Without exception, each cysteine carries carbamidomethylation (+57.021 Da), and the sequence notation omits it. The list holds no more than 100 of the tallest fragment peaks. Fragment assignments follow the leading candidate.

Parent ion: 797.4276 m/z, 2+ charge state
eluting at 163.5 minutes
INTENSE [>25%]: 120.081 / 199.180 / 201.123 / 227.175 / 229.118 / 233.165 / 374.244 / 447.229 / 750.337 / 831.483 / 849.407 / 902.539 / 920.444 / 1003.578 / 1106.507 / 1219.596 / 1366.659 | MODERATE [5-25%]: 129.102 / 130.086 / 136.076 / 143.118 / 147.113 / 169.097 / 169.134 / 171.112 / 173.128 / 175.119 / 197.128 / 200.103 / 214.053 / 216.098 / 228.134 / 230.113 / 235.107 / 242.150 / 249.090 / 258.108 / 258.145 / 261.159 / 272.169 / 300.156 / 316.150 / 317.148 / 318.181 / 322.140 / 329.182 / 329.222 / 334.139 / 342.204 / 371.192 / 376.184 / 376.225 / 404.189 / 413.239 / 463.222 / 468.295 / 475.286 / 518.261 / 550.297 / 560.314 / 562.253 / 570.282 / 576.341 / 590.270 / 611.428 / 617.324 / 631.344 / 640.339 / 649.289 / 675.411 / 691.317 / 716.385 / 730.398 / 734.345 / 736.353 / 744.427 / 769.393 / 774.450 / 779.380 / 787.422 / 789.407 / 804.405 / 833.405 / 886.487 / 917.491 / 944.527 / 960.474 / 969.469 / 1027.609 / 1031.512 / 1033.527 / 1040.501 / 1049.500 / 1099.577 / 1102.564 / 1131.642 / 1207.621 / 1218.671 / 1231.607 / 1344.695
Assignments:
- y1, 147.113
- y3, 376.225
- y4, 475.286
- y5, 576.341
- y6, 675.411
- y8, 831.483
- y9, 902.539
- y10, 1003.578
- y11, 1131.642
- y12, 1218.671
- b2, 229.118
- b3, 376.184
- b4, 463.222
- y1-H2O, 129.102
- y1-NH3, 130.086
- y2-NH3, 258.145
- a2, 201.123
- int AGV, 228.134
- int TAG, 230.113
- int SQT, 317.148
- int VTQ, 329.182
- Imm-F, 120.081
Best hit: DIFSQTAGVVTVTQK 99%
Modifications: none
Calculated monoisotopic mass: 1592.8410 Da
Order not shown by the fragments: D1-I2, G8-V9, T13-Q14
Probably co-isolated: IIFLGEAVTSDSANR, 2+, precursor 796.92. Ions: y1 175.119, b2 227.175, b3 374.244, y4 447.229, y6 649.289, b7 744.427, y7 750.337, y8 849.407, y9 920.444, y11 1106.507, y12 1219.596, y13 1366.659

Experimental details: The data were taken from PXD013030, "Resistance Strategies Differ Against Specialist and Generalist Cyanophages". Sample conditions: organism: Synechococcus; treatment: cyanophage infection. Protease used: trypsin. Measured on Q Exactive (HCD).